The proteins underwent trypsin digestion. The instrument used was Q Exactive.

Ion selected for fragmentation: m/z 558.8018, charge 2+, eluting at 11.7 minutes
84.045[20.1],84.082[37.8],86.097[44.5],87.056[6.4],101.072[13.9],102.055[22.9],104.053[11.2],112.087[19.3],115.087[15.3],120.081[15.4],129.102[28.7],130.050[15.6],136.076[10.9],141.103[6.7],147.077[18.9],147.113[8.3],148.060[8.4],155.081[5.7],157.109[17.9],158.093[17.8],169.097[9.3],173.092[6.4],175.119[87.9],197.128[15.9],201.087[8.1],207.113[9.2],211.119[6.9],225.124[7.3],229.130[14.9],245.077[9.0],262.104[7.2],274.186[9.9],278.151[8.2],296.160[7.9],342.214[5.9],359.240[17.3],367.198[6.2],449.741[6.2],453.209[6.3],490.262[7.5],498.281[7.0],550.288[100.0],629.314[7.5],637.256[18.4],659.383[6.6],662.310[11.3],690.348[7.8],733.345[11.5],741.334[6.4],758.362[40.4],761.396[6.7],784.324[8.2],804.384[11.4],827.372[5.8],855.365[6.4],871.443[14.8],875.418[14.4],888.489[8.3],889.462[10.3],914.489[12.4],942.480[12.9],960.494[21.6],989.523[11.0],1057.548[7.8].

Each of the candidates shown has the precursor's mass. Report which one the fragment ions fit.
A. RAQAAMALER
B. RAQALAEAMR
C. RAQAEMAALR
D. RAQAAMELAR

Option D.

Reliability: 99%
Fragment assignments:
ion	m/z
precursor-NH3++	550.29
y1+	175.12
immonium L/I	86.10
b7+	758.36
immonium E	102.06
y9+	960.49
immonium E-H2O	84.05
immonium R-NH3	112.09
y1-H2O+	157.11
y1-NH3+	158.09
y3+	359.24
y2-NH3+	229.13
b8+	871.44
immonium Q	101.07
b9+	942.48
a9+	914.49
immonium M	104.05
y8+	889.46
b6+	629.31
b5+	498.28
b2-NH3+	211.12
y7+	761.40
b7-NH3+	741.33
y3-NH3+	342.21